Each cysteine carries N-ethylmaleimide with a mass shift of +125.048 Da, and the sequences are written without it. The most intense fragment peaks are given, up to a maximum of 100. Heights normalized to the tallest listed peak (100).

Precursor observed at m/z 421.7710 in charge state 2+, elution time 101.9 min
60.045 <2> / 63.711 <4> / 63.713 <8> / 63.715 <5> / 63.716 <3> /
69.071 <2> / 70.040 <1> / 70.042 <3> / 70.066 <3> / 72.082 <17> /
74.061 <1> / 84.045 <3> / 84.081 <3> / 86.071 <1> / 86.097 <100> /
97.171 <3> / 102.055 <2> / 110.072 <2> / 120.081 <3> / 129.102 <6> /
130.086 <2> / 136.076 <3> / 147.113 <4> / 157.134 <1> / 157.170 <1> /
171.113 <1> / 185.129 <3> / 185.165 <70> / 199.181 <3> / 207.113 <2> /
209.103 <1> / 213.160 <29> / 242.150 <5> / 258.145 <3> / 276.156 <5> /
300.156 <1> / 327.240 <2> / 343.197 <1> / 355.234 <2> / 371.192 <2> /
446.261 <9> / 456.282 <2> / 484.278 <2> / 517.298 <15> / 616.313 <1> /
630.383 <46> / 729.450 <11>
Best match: IVIAGLEK - very strong, 99%
Precursor mass error: +0.2 ppm | Intensity explained: 85% | Backbone bonds with an ion: 6 of 7 | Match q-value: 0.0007 | Protein match: Glucosidase II subunit alpha (GCS2alpha, Q7KMM4) | Position in protein: 872-879 | Species: Drosophila melanogaster
Peak assignments: 72.082 (imm(V)), 84.045 (imm(E-18)), 84.081 (imm(K-17)), 86.097 (imm(L/I)), 102.055 (imm(E)), 129.102 (y1-18), 130.086 (y1-17), 147.113 (y1), 157.134 (internal-IA-28), 171.113 (internal-GL), 185.129 (internal-IA), 185.165 (a2), 213.160 (b2), 242.150 (internal-IAG), 258.145 (y2-18), 276.156 (y2), 300.156 (internal-GLE), 355.234 (internal-IAGL), 371.192 (internal-AGLE), 446.261 (y4), 517.298 (y5), 630.383 (y6), 729.450 (y7)

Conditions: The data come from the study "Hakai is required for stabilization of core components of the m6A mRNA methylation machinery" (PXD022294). Sampled organism(s): Drosophila melanogaster. Sample details: strain: S2R+; material: cells; genotype: control knockdown (lacZ dsRNA). Proteolysis was carried out with trypsin. Note that the data were acquired on Q Exactive Plus with HCD fragmentation.